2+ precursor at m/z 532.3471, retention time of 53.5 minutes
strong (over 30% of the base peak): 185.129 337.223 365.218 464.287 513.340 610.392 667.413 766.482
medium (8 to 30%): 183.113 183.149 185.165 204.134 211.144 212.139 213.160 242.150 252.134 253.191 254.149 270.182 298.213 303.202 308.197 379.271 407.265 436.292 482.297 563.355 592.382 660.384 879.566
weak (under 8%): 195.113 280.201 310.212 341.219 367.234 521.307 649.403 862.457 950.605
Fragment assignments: y7+ at 667.413, b2+ at 185.129, y6+ at 610.392, int PPLVG at 464.287, y8+ at 766.482, int GPPL at 365.218, y5+ at 513.340, int IV-CO at 185.165, int GPP at 252.134, y3+ at 303.202, int PPLV at 407.265, b5-H2O+ at 436.292, b3+ at 298.213, int PPL at 308.197, y2+ at 204.134, int PL at 211.144, b4-H2O+ at 379.271, int VGP at 254.149, int PL-CO at 183.149, int IV at 213.160, y9+ at 879.566, int IVG at 270.182, y10+ at 950.605, int AIVG at 341.219, int PLV at 310.212, int IVGP at 367.234, b3-H2O+ at 280.201, int PP at 195.113
Peptide matches:
1. IAIVGPPLVGK - confident, 99%
From protein: Adenylate kinase (LMXM_13_1350, E9APF9); Precursor neutral mass: 1062.680 Da; Order not shown by the fragments: P7-L8, G10-K11

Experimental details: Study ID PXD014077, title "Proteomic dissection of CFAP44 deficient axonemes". Taxonomy: Leishmania mexicana MHOM/GT/2001/U1103. Sample details: strain: MHOM/GT/2001/U1103 Cas9 T7; material: flagellar skeletons (axonemes) of promastigotes; genotype: parental (Cas9 T7); extract: detergent- and salt-insoluble flagellar skeleton fraction. Proteins were cut into peptides with trypsin. MS2 spectra: HCD, acquired on Q Exactive.